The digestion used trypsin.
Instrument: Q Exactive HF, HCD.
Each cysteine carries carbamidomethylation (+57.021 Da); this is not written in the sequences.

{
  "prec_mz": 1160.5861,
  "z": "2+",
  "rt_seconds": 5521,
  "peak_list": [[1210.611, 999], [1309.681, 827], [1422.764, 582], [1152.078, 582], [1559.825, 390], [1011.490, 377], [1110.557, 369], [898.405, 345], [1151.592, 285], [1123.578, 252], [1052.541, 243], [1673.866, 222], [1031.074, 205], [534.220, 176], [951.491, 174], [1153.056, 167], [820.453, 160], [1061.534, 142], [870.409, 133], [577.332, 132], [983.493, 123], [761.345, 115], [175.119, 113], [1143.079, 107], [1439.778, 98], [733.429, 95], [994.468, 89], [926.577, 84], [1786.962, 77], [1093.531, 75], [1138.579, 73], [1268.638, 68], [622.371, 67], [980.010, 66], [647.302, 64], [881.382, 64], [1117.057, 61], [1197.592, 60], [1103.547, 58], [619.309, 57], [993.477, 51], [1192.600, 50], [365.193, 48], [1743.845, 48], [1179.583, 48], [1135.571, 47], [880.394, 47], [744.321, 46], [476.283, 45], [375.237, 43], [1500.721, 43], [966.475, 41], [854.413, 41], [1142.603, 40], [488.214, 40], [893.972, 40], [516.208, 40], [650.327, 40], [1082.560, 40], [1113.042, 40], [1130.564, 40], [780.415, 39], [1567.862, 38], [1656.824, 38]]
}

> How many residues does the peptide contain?
22 amino acid residues.

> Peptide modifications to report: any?
Nope.

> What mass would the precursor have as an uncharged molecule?
2319.158 Da, i.e. (m/z − 1.00728) × 2.

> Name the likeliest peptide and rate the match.
PTYGDLNHLVSATMSGVTTSLR
Estimated probability: 0.99
Next best: n/a

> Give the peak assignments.
175.119: y1; 365.193: int LNH; 375.237: y3; 476.283: y4; 516.208: b5-H2O; 534.220: b5; 577.332: y5; 619.309: a6; 647.302: b6; 733.429: y7; 744.321: b7-NH3; 761.345: b7; 780.415: y15++; 820.453: y8; 870.409: a8; 880.394: b8-H2O; 881.382: b8-NH3; 893.972: y17++; 898.405: b8; 951.491: y9; 980.010: y19++; 983.493: a9; 993.477: b9-H2O; 994.468: b9-NH3; 1011.490: b9; 1052.541: y10; 1061.534: y20++; 1082.560: a10; 1093.531: b10-NH3; 1103.547: y21-NH3++; 1110.557: b10; 1123.578: y11; 1152.078: prec-NH3++; 1179.583: b11-H2O; 1192.600: y12-H2O; 1197.592: b11; 1210.611: y12; 1268.638: b12; 1309.681: y13; 1422.764: y14; 1500.721: b14; 1559.825: y15; 1656.824: y16-NH3; 1673.866: y16; 1743.845: b17; 1786.962: y17

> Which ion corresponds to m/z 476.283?
m/z 476.283 is assigned as y4, that is, the last 4 residues (TSLR), charge 1+.